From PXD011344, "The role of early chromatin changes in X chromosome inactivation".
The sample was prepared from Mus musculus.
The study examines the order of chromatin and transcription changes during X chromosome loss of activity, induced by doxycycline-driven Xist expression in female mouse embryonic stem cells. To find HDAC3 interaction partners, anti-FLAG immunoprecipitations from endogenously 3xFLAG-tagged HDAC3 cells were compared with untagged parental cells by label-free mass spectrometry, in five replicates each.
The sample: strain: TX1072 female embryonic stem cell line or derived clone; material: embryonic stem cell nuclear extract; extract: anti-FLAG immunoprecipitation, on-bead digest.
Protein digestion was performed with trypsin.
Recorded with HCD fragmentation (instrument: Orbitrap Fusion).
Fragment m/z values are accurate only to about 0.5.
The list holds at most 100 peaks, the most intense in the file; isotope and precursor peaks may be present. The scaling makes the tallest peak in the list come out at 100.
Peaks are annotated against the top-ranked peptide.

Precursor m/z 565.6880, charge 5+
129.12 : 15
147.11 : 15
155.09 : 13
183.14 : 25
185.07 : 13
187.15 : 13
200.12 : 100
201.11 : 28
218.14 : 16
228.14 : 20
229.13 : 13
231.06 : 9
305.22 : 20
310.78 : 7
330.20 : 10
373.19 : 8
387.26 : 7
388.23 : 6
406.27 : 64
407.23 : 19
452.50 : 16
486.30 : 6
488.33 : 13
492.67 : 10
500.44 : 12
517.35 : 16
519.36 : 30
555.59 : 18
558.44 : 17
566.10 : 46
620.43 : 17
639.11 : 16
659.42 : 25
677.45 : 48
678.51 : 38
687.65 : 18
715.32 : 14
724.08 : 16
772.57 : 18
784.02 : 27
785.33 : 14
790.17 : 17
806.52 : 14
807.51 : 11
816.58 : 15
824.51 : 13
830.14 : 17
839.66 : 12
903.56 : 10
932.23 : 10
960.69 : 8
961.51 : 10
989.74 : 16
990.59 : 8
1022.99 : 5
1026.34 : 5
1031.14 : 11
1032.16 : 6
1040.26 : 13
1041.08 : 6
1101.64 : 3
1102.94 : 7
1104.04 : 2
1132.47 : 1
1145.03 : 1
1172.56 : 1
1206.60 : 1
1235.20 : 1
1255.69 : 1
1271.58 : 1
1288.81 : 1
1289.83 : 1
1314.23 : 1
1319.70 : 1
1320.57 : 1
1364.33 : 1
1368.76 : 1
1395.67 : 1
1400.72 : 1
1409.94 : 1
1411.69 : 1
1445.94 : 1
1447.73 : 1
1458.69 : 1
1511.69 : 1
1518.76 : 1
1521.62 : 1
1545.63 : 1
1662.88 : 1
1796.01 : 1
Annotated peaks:
147.11: y1
218.14: y2
305.22: y3
406.27: y4
519.36: y5
620.43: y6
310.78: y6++
677.45: y7
824.51: y8
785.33: y14++
790.17: y21+++
228.14: b2
1102.94: b19++
129.12: y1-H2O
659.42: y7-H2O
806.52: y8-H2O
903.56: y9-H2O
715.32: a7
200.12: a2 or y2-H2O
407.23: y4 M+1
Shortlist:
1. NLDDGIDDERLRKEFSPFGTITSAK (very strong)
PTMs: none
Formula: C122H194N34O43
Mass error: -0.1 ppm
Matched intensity: 45%
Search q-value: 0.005
Neutral mass: 2823.404 Da